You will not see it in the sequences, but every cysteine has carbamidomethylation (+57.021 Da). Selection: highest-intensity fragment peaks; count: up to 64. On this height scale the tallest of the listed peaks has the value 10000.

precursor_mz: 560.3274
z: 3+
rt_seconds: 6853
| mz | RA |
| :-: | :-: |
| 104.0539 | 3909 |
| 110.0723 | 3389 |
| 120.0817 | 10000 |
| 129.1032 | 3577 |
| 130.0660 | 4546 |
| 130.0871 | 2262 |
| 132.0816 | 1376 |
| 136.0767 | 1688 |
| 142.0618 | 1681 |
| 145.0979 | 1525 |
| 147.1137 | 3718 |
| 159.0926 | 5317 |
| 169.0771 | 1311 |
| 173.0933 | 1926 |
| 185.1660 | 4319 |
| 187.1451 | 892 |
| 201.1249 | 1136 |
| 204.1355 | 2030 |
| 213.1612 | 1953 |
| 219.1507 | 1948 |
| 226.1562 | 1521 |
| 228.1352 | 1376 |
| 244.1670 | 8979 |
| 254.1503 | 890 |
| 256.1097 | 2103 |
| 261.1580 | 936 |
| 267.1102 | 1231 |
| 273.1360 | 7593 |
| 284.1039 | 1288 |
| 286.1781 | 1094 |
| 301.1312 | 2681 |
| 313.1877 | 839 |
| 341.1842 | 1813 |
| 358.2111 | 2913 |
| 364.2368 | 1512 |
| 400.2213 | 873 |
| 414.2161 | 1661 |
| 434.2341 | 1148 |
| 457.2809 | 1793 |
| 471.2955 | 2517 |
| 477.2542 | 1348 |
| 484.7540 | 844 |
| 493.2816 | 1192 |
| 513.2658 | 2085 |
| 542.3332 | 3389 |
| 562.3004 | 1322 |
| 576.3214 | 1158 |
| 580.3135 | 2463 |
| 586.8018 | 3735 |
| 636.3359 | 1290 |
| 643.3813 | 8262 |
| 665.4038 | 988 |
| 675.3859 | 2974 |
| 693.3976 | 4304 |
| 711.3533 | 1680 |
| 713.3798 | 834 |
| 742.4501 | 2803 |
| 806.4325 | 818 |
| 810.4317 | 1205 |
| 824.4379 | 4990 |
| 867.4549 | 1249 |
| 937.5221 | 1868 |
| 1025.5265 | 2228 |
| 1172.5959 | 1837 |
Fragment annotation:
mz,ion
244.1670,y2
643.3813,y6
824.4379,b7
185.1660,internal-LV-CO
693.3976,b6
104.0539,M immonium
147.1137,y1
129.1032,y1-H2O
110.0723,H immonium
542.3332,y5
675.3859,b6-H2O
358.2111,y3
742.4501,y7
471.2955,y4
580.3135,b5
130.0871,y1-NH3
213.1612,internal-LV
173.0933,internal-TA
937.5221,b8
341.1842,y3-NH3
145.0979,internal-TA-CO
226.1562,y2-H2O
364.2368,b3
228.1352,internal-LN
562.3004,b5-H2O
267.1102,internal-HE
493.2816,b4
201.1249,internal-SL
286.1781,internal-TAL
665.4038,a6
400.2213,internal-TALN
313.1877,y6-H2O++
806.4325,b7-H2O
Putative IDs:
1) LLHESLMLVTALNPK | confident, 99%
Modifications: none | Chemical formula: C76H131N19O21S | Theoretical neutral mass: 1677.9488 Da | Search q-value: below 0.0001 | Taxon: Candida albicans | Observed mass: 1677.960 Da | Order taken from the database: L1-H3

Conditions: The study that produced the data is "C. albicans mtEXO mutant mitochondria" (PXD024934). Source organism: Candida albicans. Recorded for this sample: material: isolated mitochondria; extract: FASP trypsin digest. Proteins were subjected to digestion with trypsin. The instrument was LTQ Orbitrap Elite, and the fragmentation method was HCD.